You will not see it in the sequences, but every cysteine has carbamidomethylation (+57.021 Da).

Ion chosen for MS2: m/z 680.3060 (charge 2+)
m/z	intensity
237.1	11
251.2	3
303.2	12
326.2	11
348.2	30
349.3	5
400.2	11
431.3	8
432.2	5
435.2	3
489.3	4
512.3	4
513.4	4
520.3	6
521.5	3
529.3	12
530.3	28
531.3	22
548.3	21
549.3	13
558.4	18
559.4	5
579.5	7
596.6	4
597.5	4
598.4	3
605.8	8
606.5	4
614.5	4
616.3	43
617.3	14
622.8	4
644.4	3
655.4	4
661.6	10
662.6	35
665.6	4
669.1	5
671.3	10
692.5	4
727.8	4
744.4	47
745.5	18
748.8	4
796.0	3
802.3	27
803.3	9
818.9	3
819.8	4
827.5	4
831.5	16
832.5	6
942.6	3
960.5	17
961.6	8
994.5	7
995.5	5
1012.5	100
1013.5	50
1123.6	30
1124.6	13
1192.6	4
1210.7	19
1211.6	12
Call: ALYPLDASEYSM
Certainty: confident, 99%
Mods: none
Intensity explained: 70%
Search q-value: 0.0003
Protein match: Uncharacterized protein (CHLRE_09g396800v5, A0A2K3DD56)
Position in protein: 405-416
Organism: Chlamydomonas reinhardtii
Stretches of unproven order: A1-Y3, P4-L5, D6-A7
Ions assigned: y9 1012.5, y9 isotope 1013.5, b7 744.4, y5 616.3, b3 348.2, b10 1123.6, a5 530.3, y7 802.3, b11 1210.7, b5 558.4, b7 isotope 745.5, b9 960.5, b8 831.5, y5 isotope 617.3, b10 isotope 1124.6, b11 isotope 1211.6, y4 529.3, y3 400.2, y2 237.1, parent-18^2+ 671.3, y7 isotope 803.3, b9 isotope 961.6, y9-18 994.5, b8 isotope 832.5, b5 isotope 559.4, y9-18 isotope 995.5, b11-18 1192.6, b6-18 655.4, b9-18 942.6

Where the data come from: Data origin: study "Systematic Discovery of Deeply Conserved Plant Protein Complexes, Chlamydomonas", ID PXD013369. The biological material was derived from Chlamydomonas reinhardtii. Conditions of this sample: run type: fraction series; strain: UTEX 2337 (cell wall-less); material: whole cells; extract: nuclear extract (CelLytic PN kit); method: size exclusion fractionation (BioSep-SEC-s4000), Orbitrap Fusion; fraction: 34. The digest was prepared with trypsin. Fragment masses are of low resolution, good to about 0.5 m/z.